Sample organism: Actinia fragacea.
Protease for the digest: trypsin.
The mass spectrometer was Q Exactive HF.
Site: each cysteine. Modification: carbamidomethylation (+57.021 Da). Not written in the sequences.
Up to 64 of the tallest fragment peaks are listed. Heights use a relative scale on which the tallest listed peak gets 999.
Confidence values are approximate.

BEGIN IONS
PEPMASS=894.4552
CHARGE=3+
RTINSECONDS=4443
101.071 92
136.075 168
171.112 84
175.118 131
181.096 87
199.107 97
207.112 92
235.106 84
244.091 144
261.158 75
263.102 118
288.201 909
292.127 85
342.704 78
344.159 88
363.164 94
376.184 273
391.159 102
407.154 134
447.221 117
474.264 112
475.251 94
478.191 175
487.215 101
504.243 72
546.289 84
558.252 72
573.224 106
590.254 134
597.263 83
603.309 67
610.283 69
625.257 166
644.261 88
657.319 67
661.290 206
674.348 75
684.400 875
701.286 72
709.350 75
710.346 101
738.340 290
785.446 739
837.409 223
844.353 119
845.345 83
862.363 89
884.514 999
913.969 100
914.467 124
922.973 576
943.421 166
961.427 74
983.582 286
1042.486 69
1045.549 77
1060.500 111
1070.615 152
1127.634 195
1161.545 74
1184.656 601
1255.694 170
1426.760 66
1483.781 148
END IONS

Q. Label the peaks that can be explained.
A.
| m/z | ion |
|---|---|
| 101.071 | imm Q |
| 136.075 | imm Y |
| 171.112 | int(PT-CO) |
| 175.118 | y1 |
| 181.096 | int(PT-H2O) |
| 199.107 | int(PT) |
| 207.112 | a2 |
| 235.106 | b2 |
| 244.091 | int(QD) |
| 261.158 | int(FL) |
| 263.102 | int(DF) |
| 288.201 | y2 |
| 292.127 | int(YQ) |
| 342.704 | y6^2+ |
| 363.164 | b3 |
| 376.184 | int(DFL) |
| 391.159 | int(QDF) |
| 407.154 | int(YQD) |
| 474.264 | y4 |
| 475.251 | int(DFLV) |
| 478.191 | b4 |
| 504.243 | int(QDFL) |
| 590.254 | int(PTYGGN) |
| 597.263 | a5 |
| 625.257 | b5 |
| 684.400 | y6 |
| 710.346 | a6 |
| 738.340 | b6 |
| 785.446 | y7 |
| 837.409 | b7 |
| 884.514 | y8 |
| 913.969 | y19-H2O^2+ |
| 914.467 | y19-NH3^2+ |
| 922.973 | y19^2+ |
| 983.582 | y9 |
| 1070.615 | y10 |
| 1127.634 | y11 |
| 1184.656 | y12 |
| 1255.694 | y13 |
| 1426.760 | y15 |
| 1483.781 | y16 |

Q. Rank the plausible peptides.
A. {"AYQDFLVPTYGGNAGGSVVTPIADIR": "99%"}

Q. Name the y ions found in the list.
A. y1, y2, y4, y6, y7, y8, y9, y10, y11, y12, y13, y15, y16 and y19.

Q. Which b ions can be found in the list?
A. b2, b3, b4, b5, b6 and b7.

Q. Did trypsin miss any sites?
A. Zero missed sites.

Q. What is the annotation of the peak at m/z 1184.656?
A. m/z 1184.656 is due to y12, that is, the last 12 residues (GGSVVTPIADIR), charge 1+.